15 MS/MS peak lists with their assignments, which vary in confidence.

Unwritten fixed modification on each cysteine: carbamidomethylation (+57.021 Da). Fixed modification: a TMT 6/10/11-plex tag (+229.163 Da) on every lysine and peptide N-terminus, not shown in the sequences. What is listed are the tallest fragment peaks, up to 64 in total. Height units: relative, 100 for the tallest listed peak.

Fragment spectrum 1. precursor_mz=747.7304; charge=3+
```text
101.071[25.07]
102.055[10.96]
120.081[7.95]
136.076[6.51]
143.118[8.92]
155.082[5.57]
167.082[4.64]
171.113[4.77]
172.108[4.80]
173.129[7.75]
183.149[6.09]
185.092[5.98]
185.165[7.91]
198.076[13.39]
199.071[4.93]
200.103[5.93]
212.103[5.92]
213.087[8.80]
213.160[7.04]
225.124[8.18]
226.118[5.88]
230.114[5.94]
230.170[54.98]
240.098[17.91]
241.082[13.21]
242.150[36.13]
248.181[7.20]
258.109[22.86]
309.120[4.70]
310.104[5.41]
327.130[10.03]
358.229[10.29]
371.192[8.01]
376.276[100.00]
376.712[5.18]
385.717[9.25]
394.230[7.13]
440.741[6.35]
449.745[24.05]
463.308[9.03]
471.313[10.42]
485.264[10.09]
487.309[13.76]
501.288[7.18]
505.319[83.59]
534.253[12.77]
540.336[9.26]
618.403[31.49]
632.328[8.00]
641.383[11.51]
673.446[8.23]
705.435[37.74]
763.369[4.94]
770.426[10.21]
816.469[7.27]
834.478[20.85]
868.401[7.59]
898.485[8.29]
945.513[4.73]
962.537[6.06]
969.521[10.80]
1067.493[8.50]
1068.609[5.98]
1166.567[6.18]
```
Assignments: imm Q at 101.071, imm E at 102.055, internal AV-CO at 143.118, internal AV at 171.113, internal QA-CO at 172.108, internal VL-CO at 185.165, internal QA at 200.103, internal VL at 213.160, internal EQ-CO at 230.114, tag ion at 230.170, internal EQ-H2O at 240.098, internal LQ at 242.150, internal EQ at 258.109, b1+ at 358.229, internal LQE at 371.192, y1+ at 376.276, b2+ at 471.313, y2-H2O+ at 487.309, y2+ at 505.319, b3-H3PO4+ at 540.336, y3+ at 618.403, b4-H3PO4+ at 641.383, y4+ at 705.435, b5-H3PO4+ at 770.426, y5-H2O+ at 816.469, y5+ at 834.478, b5+ at 868.401, b6-H3PO4+ at 898.485, y6-NH3+ at 945.513, y6+ at 962.537, b7-H3PO4+ at 969.521, b7+ at 1067.493, b8+ at 1166.567
Candidates, best first:
1. QLS[Phospho]TEQAVLQESLEK	85%
2. QLST[Phospho]EQAVLQESLEK	10%
The doubt is over which residue is modified.
Mass error: -0.6 ppm
Explained intensity: 71%
From protein: Microtubule-associated tumor suppressor 1 (MTUS1, Q9ULD2)
Precursor neutral mass: 2240.169 Da

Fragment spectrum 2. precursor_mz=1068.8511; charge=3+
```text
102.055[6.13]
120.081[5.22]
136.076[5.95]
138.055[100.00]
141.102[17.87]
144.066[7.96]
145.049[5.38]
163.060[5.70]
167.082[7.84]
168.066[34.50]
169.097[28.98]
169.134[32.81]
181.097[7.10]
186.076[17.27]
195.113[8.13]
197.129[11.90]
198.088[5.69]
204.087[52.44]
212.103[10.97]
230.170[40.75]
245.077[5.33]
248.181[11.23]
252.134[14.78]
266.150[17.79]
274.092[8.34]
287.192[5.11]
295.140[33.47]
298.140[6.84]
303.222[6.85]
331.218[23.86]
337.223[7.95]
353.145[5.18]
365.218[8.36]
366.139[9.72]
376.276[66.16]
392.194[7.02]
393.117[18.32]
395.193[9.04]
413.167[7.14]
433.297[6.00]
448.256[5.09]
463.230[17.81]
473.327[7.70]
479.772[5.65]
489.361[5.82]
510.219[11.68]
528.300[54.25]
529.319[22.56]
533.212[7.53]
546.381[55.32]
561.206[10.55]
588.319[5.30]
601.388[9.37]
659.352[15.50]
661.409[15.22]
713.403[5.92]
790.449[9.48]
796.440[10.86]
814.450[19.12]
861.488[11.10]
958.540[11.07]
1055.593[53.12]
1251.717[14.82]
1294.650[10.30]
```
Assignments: no ion series assigned
Candidates, best first: no peptide assigned
Precursor neutral mass: 3203.531 Da

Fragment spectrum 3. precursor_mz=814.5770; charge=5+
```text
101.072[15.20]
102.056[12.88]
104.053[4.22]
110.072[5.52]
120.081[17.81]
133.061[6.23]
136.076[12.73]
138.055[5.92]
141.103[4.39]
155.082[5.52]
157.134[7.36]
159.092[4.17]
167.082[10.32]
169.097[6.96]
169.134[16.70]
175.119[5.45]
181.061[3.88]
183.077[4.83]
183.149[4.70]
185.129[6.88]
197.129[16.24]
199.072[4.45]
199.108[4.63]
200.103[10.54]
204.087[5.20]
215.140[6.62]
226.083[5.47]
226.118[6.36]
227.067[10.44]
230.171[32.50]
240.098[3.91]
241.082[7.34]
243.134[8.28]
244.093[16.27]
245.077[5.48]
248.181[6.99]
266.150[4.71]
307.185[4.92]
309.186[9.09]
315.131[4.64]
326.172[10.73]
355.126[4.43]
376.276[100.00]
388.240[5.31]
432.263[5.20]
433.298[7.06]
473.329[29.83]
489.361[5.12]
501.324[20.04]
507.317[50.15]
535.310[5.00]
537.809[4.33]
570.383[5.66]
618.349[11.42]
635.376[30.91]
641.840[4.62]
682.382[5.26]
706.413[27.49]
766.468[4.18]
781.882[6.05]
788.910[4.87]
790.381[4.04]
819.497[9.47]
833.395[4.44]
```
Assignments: no ion series assigned
Candidates, best first: no confident match
Precursor neutral mass: 4067.849 Da

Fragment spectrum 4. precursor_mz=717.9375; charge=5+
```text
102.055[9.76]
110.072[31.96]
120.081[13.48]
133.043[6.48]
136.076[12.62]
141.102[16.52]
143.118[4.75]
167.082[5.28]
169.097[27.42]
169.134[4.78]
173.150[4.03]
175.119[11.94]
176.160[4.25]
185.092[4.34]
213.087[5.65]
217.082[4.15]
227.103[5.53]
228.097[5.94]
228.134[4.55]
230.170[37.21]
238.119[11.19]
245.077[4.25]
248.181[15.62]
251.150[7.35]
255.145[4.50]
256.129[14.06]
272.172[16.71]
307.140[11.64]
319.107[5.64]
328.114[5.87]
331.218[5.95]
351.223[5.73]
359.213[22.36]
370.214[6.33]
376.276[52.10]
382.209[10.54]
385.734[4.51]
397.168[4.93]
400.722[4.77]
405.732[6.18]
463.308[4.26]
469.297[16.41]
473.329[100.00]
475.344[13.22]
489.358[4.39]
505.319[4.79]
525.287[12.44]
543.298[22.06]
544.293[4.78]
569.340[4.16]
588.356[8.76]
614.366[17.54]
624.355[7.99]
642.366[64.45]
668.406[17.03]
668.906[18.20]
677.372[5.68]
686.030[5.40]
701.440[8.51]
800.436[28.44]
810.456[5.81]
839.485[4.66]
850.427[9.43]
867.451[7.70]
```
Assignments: no ion series assigned
Candidates, best first: unidentified
Precursor neutral mass: 3584.651 Da

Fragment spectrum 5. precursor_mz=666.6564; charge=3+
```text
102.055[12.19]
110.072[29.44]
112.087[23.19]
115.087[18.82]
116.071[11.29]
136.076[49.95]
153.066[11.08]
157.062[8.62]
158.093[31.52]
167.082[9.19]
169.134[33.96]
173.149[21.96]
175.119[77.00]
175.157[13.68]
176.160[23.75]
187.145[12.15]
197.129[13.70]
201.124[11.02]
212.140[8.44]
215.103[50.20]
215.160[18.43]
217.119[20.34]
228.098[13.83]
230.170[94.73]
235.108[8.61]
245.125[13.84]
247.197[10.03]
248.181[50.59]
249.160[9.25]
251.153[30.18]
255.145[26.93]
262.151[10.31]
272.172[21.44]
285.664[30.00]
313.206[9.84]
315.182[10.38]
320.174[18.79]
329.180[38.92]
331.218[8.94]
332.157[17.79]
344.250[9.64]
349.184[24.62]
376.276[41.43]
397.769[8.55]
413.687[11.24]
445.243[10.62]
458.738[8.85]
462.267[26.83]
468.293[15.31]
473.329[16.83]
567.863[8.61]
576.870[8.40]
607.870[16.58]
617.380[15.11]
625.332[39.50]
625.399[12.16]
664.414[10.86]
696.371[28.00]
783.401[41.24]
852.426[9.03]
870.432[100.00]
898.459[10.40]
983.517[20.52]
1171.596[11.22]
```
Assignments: no ion series assigned
Candidates, best first: none found
Precursor neutral mass: 1996.947 Da

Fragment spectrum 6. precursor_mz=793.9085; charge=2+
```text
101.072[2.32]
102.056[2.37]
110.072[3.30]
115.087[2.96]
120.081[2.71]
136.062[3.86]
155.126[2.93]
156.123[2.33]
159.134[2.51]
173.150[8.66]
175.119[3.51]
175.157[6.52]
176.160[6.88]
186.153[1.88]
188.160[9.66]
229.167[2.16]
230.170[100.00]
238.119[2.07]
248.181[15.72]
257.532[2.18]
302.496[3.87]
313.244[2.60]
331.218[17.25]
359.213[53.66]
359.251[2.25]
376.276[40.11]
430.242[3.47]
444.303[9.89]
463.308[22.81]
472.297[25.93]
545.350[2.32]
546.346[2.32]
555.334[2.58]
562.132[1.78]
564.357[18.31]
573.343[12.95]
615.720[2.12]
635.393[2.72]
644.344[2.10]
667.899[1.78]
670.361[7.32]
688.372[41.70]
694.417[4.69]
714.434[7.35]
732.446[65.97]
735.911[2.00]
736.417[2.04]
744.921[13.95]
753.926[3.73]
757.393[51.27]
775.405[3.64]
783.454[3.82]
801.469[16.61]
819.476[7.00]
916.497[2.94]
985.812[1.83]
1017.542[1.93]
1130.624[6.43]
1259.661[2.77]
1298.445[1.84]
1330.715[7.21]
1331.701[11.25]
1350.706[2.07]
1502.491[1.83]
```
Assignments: imm E at 102.056, tag ion at 230.170, a1+ at 331.218, b1+ at 359.213, y1-NH3+ at 359.251, y1+ at 376.276, a2+ at 444.303, y2+ at 463.308, b2+ at 472.297, a3+ at 545.350, y3-H2O+ at 546.346, b3-H2O+ at 555.334, y3+ at 564.357, b3+ at 573.343, y4+ at 635.393, b4-H2O+ at 670.361, b4+ at 688.372, y5-H2O+ at 714.434, y5+ at 732.446, prec-H3PO4++ at 744.921, b5-H3PO4+ at 757.393, y6-H3PO4+ at 801.469, y7-H3PO4+ at 916.497, y8-H3PO4+ at 1017.542, y9-H3PO4+ at 1130.624
Candidates, best first:
1. ELTDS[Phospho]PATSK	99%
Mass error: +1.2 ppm
Explained intensity: 77%
From protein: Zinc finger homeobox protein 3 (ZFHX3, Q15911)
Precursor neutral mass: 1585.802 Da

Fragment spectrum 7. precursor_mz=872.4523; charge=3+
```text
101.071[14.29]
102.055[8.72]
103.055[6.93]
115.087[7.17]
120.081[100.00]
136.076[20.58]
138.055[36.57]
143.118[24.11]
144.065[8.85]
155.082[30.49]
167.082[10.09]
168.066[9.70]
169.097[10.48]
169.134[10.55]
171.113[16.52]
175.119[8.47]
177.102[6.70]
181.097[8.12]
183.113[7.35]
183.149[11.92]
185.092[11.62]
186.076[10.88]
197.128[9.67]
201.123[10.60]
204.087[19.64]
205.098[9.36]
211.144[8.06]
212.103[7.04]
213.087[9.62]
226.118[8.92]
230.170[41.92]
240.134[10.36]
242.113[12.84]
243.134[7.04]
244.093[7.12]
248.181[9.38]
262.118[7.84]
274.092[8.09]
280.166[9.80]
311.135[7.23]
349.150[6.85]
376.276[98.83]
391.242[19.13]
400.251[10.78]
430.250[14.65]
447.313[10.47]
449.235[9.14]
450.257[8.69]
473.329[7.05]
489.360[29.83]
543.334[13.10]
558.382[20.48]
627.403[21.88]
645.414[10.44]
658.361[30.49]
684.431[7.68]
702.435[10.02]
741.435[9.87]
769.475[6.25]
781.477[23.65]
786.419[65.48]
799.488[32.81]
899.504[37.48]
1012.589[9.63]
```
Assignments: no ion series assigned
Candidates, best first: unknown
Precursor neutral mass: 2614.335 Da

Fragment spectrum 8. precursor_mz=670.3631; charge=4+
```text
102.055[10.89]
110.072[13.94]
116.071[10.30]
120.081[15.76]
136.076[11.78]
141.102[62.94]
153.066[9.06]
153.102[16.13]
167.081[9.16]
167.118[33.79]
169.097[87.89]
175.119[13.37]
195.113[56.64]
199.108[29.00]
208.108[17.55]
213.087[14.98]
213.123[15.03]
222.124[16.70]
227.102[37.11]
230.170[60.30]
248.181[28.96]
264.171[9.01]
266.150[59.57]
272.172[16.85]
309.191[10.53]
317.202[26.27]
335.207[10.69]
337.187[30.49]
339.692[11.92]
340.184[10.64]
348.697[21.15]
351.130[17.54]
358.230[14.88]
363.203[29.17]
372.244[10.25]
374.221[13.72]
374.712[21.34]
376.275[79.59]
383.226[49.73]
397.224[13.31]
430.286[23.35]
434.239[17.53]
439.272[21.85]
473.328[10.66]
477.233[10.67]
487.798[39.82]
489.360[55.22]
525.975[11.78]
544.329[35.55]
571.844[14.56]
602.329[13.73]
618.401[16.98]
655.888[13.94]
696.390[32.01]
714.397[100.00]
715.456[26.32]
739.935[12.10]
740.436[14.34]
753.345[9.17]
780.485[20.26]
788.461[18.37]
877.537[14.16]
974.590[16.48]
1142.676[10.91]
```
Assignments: y1+ at 175.119, tag ion at 230.170, internal PPA at 266.150, y2+ at 272.172, b1+ at 317.202, internal PAPA at 337.187, internal PPPA at 363.203, b2+ at 430.286, internal PPAPA at 434.239, y8++ at 439.272, y9++ at 487.798, y16+++ at 525.975, b3+ at 544.329, y11++ at 571.844, y13++ at 655.888, b5-H3PO4+ at 714.397, y15++ at 739.935, y15++ 13C at 740.436, y7+ at 780.485, y16++ at 788.461, y8+ at 877.537, y9+ at 974.590, y11+ at 1142.676
Candidates, best first:
1. SLNST[Phospho]PPPPPAPAPAPPPALARPR	50%
2. SLNS[Phospho]TPPPPPAPAPAPPPALARPR	45%
The doubt is over which residue is modified.
From protein: Epidermal growth factor receptor kinase substrate 8-like protein 1 (EPS8L1, Q8TE68)
Precursor neutral mass: 2677.423 Da

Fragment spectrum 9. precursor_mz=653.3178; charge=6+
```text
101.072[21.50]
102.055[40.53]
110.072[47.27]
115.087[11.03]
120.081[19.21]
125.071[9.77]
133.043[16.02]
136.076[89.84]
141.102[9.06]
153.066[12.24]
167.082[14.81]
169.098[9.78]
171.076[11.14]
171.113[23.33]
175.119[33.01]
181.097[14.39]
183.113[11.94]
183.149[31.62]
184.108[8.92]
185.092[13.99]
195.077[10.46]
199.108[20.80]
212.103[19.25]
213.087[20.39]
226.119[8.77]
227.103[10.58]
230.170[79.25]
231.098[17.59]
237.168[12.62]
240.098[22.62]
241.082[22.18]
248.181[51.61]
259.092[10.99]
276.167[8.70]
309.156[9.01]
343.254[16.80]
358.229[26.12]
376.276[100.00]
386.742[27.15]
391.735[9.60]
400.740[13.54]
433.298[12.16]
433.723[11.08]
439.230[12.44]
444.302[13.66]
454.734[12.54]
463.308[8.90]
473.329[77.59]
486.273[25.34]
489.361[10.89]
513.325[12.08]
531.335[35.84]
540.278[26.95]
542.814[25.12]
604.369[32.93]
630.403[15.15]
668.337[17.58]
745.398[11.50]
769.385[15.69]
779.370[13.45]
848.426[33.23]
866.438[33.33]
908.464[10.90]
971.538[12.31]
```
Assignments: no ion series assigned
Candidates, best first: no reliable match
Precursor neutral mass: 3913.863 Da

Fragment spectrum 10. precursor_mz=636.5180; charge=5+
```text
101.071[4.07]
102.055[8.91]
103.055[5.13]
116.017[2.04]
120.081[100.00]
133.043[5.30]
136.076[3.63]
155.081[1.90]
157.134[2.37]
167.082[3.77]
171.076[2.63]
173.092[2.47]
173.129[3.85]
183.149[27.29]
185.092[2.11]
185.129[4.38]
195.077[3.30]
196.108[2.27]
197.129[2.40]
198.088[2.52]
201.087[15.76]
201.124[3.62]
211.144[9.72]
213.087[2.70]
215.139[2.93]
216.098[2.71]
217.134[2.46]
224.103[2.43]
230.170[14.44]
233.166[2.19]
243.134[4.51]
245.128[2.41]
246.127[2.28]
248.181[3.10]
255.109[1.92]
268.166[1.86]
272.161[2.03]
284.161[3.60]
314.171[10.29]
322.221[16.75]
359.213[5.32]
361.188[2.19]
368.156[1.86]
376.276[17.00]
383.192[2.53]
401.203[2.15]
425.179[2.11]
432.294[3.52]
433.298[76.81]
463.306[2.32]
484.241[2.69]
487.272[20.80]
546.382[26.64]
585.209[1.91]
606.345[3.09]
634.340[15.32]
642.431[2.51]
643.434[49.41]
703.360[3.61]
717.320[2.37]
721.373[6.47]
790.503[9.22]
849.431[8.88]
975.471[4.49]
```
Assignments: no ion series assigned
Candidates, best first: unknown
Precursor neutral mass: 3177.554 Da

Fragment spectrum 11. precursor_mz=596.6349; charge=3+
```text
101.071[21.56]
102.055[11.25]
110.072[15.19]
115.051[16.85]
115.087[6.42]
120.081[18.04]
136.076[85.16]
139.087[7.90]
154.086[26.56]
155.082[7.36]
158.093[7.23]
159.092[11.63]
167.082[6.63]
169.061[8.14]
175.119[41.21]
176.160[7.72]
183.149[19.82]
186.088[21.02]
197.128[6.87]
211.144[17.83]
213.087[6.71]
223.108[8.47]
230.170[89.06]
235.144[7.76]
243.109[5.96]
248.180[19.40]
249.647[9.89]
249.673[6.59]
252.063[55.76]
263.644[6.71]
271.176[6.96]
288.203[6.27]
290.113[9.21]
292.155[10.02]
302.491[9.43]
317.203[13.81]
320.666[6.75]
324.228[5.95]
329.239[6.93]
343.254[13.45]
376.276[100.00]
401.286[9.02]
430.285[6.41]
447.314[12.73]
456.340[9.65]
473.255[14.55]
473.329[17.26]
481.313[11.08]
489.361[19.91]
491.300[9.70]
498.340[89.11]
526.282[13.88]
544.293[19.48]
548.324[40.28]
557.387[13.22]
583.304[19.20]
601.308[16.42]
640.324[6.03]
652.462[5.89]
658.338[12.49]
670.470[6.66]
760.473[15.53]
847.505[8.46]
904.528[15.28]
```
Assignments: imm Q at 101.071, imm Y at 136.076, y1-NH3+ at 158.093, y1+ at 175.119, internal AGG at 186.088, tag ion at 230.170, internal GGQ at 243.109, y4++ at 249.673, y2-NH3+ at 271.176, y2+ at 288.203, b1+ at 317.203, internal PLL at 324.228, y3+ at 401.286, b3-H3PO4+ at 473.255, y4-NH3+ at 481.313, y4+ at 498.340, b4-H3PO4+ at 544.293, b6-H3PO4+ at 658.338, y6+ at 760.473, y7+ at 847.505, y8+ at 904.528
Candidates, best first:
1. SSS[Phospho]AGGQGSYVPLLR	55%
2. SS[Phospho]SAGGQGSYVPLLR	45%
The doubt is over which residue is modified.
From protein: Lipolysis-stimulated lipoprotein receptor (LSR, Q86X29)
Precursor neutral mass: 1786.883 Da

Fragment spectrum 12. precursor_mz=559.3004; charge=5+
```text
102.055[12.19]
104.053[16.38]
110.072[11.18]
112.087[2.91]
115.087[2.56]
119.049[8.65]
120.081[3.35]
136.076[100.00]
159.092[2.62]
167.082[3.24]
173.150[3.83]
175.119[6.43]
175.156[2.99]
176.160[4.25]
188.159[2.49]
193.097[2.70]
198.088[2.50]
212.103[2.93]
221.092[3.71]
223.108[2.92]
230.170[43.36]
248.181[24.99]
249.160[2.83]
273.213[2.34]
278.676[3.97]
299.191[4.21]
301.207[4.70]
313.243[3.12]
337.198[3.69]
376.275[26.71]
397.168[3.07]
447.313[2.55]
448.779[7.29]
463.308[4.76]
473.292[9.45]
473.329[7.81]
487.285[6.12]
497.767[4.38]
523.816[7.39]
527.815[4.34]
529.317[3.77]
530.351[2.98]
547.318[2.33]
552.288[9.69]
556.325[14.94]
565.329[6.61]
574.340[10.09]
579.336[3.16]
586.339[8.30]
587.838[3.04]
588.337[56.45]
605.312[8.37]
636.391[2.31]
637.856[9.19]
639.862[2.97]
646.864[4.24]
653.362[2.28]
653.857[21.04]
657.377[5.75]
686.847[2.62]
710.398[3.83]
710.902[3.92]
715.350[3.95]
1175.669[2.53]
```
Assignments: no ion series assigned
Candidates, best first: unassigned
Precursor neutral mass: 2791.466 Da

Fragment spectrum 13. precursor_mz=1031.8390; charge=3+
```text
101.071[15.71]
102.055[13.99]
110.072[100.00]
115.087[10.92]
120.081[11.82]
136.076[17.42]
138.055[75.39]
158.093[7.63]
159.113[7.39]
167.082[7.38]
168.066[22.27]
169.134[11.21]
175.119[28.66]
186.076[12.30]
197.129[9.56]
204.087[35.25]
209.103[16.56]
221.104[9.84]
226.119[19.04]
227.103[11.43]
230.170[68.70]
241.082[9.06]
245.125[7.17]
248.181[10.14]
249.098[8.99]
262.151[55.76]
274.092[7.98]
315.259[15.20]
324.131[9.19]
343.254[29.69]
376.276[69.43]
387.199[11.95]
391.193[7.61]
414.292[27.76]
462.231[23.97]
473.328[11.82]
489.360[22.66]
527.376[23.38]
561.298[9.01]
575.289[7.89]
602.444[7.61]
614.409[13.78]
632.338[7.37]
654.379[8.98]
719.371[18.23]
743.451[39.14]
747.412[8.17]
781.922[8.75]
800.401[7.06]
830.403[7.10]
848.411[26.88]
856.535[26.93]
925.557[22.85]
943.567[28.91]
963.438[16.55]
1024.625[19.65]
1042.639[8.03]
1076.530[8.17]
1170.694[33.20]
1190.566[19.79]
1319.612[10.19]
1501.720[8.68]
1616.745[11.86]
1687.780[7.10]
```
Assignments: imm Q at 101.071, imm E at 102.055, imm H at 110.072, y1-NH3+ at 158.093, y1+ at 175.119, internal HA at 209.103, tag ion at 230.170, y2-NH3+ at 245.125, y2+ at 262.151, a1+ at 315.259, internal HAD at 324.131, b1+ at 343.254, y3+ at 391.193, b2+ at 414.292, y4+ at 462.231, b3+ at 527.376, y5+ at 561.298, b4+ at 614.409, y6+ at 632.338, b10++ at 654.379, y7+ at 719.371, b5+ at 743.451, b12++ at 747.412, b13-H3PO4++ at 781.922, y8-H2O+ at 830.403, y8+ at 848.411, b6+ at 856.535, b7-H2O+ at 925.557, b7+ at 943.567, y9+ at 963.438, b8-H2O+ at 1024.625, b8+ at 1042.639, y10+ at 1076.530, b9+ at 1170.694, y11+ at 1190.566, y12+ at 1319.612, y14-H3PO4+ at 1501.720, y15-H3PO4+ at 1616.745, y16-H3PO4+ at 1687.780
Candidates, best first:
1. LALSELSVQHADS[Phospho]LENIDESAVAESR via the M+1 peak	99%
Explained intensity: 65%
From protein: START domain-containing protein 10 (STARD10, Q9Y365)
Precursor neutral mass: 3092.495 Da (M+1 peak)

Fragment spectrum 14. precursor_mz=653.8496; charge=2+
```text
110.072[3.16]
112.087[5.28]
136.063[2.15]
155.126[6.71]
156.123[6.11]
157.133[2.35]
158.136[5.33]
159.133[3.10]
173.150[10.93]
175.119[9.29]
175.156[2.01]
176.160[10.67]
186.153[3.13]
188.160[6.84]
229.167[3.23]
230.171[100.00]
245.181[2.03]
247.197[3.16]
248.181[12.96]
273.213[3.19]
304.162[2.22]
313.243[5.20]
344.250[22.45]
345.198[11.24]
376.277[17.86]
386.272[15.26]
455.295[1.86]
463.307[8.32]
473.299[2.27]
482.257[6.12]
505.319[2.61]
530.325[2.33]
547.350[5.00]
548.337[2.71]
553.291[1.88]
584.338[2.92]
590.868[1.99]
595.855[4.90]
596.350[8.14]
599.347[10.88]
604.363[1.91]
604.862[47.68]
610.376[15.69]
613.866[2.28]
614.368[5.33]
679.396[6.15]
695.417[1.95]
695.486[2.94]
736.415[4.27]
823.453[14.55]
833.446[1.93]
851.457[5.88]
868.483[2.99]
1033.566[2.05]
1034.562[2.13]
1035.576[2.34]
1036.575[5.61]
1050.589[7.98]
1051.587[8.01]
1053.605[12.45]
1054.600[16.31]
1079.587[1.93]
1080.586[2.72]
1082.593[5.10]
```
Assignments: imm R-NH3 at 112.087, tag ion at 230.171, y1+ at 376.277, b1+ at 386.272, b2-H2O+ at 455.295, y2+ at 463.307, b2+ at 473.299, b3+ at 530.325, b4-H3PO4+ at 599.347, prec-H3PO4++ at 604.862, y3+ at 610.376, y4-H3PO4+ at 679.396, y5-H3PO4+ at 736.415, y6-H3PO4+ at 823.453, b6-H3PO4+ at 833.446
Candidates, best first:
1. RSGS[Phospho]FSK	99%
Mass error: -0.1 ppm
Explained intensity: 49%
Precursor neutral mass: 1305.685 Da

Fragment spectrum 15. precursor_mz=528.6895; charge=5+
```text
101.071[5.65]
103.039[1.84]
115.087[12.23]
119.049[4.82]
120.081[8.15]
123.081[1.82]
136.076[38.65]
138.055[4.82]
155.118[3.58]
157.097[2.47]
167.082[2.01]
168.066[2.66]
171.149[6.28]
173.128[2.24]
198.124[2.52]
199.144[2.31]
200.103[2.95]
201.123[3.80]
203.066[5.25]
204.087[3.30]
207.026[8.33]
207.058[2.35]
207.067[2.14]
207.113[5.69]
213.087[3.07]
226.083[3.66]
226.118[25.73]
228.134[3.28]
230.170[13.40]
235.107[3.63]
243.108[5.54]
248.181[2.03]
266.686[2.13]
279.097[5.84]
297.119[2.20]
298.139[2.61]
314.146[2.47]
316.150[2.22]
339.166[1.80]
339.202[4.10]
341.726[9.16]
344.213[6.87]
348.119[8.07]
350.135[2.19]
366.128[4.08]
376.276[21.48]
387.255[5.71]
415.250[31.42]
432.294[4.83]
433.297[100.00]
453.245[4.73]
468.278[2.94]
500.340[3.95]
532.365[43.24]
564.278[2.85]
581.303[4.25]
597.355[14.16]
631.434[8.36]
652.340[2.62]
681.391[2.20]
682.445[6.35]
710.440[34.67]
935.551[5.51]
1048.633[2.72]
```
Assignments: imm Q at 101.071, imm Y at 136.076, internal VG at 157.097, internal VV-CO at 171.149, internal SL-CO at 173.128, internal PQ-CO at 198.124, internal VV at 199.144, internal QA at 200.103, internal SL at 201.123, internal DS at 203.066, internal AY-CO at 207.113, internal PQ at 226.118, internal LN at 228.134, tag ion at 230.170, internal AY at 235.107, internal NQ at 243.108, y3++ at 266.686, internal YD at 279.097, internal DSL-H2O at 298.139, internal NQA at 314.146, internal DSL at 316.150, internal LPQ at 339.202, b1+ at 344.213, internal YDS-H2O at 348.119, internal AYD at 350.135, internal YDS at 366.128, y1+ at 376.276, a2+ at 387.255, b2+ at 415.250, y2+ at 433.297, internal PQLN at 453.245, a3+ at 500.340, y3+ at 532.365, internal PQLNQ at 581.303, b4-H3PO4+ at 597.355, y4+ at 631.434, internal PQLNQA at 652.340, y11-H2O++ at 681.391, b5-H3PO4+ at 710.440, b7-H3PO4+ at 935.551, b8-H3PO4+ at 1048.633
Candidates, best first:
1. NAIS[Phospho]LPQLNQAAYDSLVVGK	99%
Mass error: -1.0 ppm
Explained intensity: 82%
From protein: Cdc42 effector protein 1 (CDC42EP1, Q00587)
Precursor neutral mass: 2638.411 Da

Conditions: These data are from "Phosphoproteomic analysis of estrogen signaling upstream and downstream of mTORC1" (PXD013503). The sample was taken from Homo sapiens. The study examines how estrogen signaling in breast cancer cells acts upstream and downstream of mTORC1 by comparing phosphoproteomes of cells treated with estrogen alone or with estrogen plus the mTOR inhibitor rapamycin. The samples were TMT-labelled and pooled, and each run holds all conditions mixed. Instrument: Q Exactive.